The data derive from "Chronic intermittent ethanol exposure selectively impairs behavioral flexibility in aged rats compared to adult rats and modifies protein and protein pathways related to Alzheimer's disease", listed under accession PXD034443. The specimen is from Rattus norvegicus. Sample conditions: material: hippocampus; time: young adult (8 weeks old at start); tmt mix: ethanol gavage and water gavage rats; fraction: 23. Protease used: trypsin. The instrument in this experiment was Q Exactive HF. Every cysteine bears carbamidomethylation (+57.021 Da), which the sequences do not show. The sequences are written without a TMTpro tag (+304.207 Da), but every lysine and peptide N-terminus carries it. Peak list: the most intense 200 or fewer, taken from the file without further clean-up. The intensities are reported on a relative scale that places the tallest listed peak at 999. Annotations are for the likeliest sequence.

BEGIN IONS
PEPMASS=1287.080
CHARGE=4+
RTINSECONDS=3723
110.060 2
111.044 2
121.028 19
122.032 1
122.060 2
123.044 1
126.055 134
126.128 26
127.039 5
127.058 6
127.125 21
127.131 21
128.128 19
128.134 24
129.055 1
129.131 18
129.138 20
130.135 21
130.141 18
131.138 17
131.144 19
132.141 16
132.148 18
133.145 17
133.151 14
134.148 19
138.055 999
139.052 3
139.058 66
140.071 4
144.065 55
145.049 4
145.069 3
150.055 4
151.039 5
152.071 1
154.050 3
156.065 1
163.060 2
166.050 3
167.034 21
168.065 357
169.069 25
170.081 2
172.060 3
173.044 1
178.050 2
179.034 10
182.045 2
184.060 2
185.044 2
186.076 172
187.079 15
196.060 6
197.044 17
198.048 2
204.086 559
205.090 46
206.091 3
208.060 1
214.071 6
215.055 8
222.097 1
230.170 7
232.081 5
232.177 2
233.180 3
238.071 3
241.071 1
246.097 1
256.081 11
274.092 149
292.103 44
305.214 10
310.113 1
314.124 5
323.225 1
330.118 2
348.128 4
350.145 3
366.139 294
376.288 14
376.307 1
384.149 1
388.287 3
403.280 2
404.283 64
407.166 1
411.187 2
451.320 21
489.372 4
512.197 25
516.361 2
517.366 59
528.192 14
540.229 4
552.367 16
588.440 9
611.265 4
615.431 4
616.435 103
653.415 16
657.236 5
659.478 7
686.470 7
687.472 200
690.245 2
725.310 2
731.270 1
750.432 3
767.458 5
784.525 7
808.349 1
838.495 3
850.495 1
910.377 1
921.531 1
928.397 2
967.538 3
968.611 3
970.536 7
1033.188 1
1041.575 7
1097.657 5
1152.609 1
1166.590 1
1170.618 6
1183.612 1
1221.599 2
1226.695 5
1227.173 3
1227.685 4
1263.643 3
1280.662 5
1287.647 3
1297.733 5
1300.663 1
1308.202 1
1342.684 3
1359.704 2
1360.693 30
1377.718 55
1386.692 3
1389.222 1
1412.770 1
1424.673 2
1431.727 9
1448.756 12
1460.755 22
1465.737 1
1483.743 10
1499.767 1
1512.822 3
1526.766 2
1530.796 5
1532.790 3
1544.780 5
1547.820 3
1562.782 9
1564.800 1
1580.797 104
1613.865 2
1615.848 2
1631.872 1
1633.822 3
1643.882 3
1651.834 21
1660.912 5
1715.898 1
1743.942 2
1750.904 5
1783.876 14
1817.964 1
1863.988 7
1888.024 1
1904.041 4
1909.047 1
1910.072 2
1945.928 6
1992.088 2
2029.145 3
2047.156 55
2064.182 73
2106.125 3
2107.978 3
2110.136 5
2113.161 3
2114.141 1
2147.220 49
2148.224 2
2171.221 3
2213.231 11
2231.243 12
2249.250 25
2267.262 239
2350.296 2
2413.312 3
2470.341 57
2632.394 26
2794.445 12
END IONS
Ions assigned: y1 +K = 451.320; y2 +T = 552.367; y3 +T = 653.415; y10 = 1377.718; y11 +A = 1448.756; b1 +V = 404.283; b2 +L = 517.366; b3 +V = 616.435; b4 +A = 687.472; y10-NH3 = 1360.693; a1 = 376.288; a4 = 659.478; HexNAc fragment = 138.055; HexNAc fragment = 144.065; HexNAc-2H2O = 168.065; HexNAc-H2O = 186.076; HexNAc = 204.086; NeuAc-H2O = 274.092; NeuAc = 292.103; HexHexNAc = 366.139; HexHexNAcFuc = 512.197; Hex2HexNAc = 528.192; Y0 = 2064.182; Y1 = 2267.262; Y2 = 2470.341; Y3 = 2632.394; Y4 = 2794.445; int. PPSE = 411.187; int. PPSEE = 540.229; int. PPSEEA = 611.265; tag ion = 305.214; reporter = 126.128; reporter = 127.125; reporter = 127.131; reporter = 128.128; reporter = 128.134; reporter = 129.131; reporter = 129.138; reporter = 130.135; reporter = 130.141; reporter = 131.138; reporter = 131.144; reporter = 132.141; reporter = 132.148; reporter = 133.145; reporter = 133.151; reporter = 134.148; HexNAc fragment+i = 139.058; HexNAc fragment+i = 145.069; HexNAc-2H2O+i = 169.069; HexNAc-H2O+i = 187.079; HexNAc+i = 205.090; HexNAc+2i = 206.091
Shortlist:
#1 VLVAPPSEEAN(HexNAc6Hex7Fuc1NeuAc2)TTK (0.90)
Modified residues: an N-glycan of composition HexNAc6Hex7Fuc1NeuAc2 on N11; Molecular formula: C197[13C]14H348N26[15N]4O114; Theoretical neutral mass: 5144.2707 Da; Share of listed intensity explained: 82%; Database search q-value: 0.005; Observed mass: 5144.291 Da; Order not shown by the fragments: P5-N11